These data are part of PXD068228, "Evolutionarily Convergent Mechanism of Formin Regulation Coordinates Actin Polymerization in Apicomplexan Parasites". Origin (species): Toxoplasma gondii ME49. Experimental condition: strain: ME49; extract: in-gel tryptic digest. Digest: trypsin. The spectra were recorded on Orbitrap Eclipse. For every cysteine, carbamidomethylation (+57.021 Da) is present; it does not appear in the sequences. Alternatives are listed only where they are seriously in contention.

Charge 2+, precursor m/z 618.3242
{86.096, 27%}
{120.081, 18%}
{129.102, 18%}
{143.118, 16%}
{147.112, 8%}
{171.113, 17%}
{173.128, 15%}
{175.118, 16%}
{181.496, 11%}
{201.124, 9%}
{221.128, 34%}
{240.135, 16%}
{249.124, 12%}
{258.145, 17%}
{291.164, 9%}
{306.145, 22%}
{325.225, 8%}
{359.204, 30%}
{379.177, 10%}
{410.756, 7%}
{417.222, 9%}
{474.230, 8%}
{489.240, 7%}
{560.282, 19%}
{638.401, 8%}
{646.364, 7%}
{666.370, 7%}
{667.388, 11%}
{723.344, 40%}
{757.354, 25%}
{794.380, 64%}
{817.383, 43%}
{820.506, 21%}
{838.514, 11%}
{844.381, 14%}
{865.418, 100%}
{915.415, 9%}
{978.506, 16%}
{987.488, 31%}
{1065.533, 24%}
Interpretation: GLSIAAYANAER (confidence 99%)
Elemental formula: C53H86N16O18
Intensity explained: 54%
Backbone bonds with an ion: 8 of 11
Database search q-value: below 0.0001
From protein: ATP-dependent RNA helicase (TGME49_205540, S8GDR3)
Location: 745-756
Species: Toxoplasma gondii
Measured neutral mass: 1234.634 Da
Order not shown by the fragments: G1-L2, N9-E11
Assigned peaks:
y8 865.418
y7 794.380
y6 723.344
immonium L/I 86.096
y10 1065.533
int AAY 306.145
y5 560.282
b2 171.113
b3 258.145
y1 175.118
a2 143.118
y9 978.506
b3-H2O 240.135
int LS-CO 173.128
int LS 201.124
y4 489.240
Probable co-eluting peptide: LRPAVTLSVASPADDPSR [z=3] - y3 359.204, y4 474.230, b6 638.401, y7 757.354, b8 838.514, y8 844.381, y9 915.415